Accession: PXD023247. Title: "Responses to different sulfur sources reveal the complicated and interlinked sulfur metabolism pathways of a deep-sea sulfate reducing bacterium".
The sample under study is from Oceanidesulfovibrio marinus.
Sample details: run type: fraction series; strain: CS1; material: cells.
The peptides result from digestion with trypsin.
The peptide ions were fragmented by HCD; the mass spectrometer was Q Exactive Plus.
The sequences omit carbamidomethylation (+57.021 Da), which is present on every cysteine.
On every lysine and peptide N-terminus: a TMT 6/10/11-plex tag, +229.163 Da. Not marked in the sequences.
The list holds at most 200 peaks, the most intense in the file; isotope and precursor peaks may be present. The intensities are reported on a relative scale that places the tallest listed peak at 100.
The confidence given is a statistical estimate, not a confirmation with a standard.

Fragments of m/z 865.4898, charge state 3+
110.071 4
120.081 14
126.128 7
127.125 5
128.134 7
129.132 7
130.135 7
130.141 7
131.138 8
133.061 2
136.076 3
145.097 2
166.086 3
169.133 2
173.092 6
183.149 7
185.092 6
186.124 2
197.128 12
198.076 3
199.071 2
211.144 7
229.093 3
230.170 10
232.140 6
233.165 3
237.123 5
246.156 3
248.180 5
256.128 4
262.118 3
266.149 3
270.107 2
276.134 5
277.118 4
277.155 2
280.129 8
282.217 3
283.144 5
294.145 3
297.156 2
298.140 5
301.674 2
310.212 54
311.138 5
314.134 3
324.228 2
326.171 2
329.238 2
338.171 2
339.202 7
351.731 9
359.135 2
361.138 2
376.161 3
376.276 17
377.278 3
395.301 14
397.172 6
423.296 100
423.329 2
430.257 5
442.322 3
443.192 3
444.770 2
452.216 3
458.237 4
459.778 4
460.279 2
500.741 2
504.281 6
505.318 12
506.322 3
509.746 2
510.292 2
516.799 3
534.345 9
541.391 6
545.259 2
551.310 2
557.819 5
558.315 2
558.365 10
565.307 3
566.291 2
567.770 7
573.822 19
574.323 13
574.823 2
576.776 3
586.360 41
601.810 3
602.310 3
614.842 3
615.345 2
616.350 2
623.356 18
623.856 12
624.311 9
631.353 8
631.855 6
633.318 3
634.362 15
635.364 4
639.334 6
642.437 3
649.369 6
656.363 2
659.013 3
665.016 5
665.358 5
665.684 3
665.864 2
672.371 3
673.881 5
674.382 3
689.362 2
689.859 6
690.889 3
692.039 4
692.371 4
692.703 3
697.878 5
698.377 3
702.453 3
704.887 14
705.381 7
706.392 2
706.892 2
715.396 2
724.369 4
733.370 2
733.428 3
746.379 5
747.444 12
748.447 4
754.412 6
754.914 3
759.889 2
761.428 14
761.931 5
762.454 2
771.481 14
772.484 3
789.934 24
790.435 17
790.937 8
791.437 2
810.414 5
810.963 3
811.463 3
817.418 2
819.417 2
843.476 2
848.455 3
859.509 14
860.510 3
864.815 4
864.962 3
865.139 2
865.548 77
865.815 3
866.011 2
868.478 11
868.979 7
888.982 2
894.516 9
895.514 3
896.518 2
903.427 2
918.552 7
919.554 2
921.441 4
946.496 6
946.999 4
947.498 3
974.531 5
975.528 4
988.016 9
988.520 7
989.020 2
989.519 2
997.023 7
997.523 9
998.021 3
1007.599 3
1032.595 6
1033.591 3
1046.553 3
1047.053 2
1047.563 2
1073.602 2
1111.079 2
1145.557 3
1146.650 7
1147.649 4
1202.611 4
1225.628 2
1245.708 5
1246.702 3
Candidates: {"KDWPEFFLVDPLDGTK": "secure"}
Modified residues: only the fixed ones
Calculated monoisotopic mass: 2593.4401 Da
Matched intensity: 19%
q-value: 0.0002
Source protein: 3'(2'),5'-bisphosphate nucleotidase CysQ (cysQ, A0ABX6NF94)
Position in protein: 85-100
Protein's organism: Oceanidesulfovibrio marinus
Residues the ladder does not order: K1-D2, P4-E5, G14-T15
Peak identities:
ion	m/z
F immonium	120.081
reporter	126.128
reporter	127.125
reporter	128.134
reporter	129.132
reporter	130.135
reporter	130.141
reporter	131.138
intact tag	230.170
b2++	351.731
y1	376.276
y1 isotope	377.278
y6++	430.257
b3++	444.770
y3	534.345
b5++	557.819
b5++ isotope	558.315
b6++	631.353
b6++ isotope	631.855
y4	649.369
b2	702.453
b7++	704.887
b8++	761.428
b8++ isotope	761.931
y5	762.454
b9++	810.963
b9++ isotope	811.463
y6	859.509
y6 isotope	860.510
b10++	868.478
b10++ isotope	868.979
y7	974.531
y7 isotope	975.528
y8	1073.602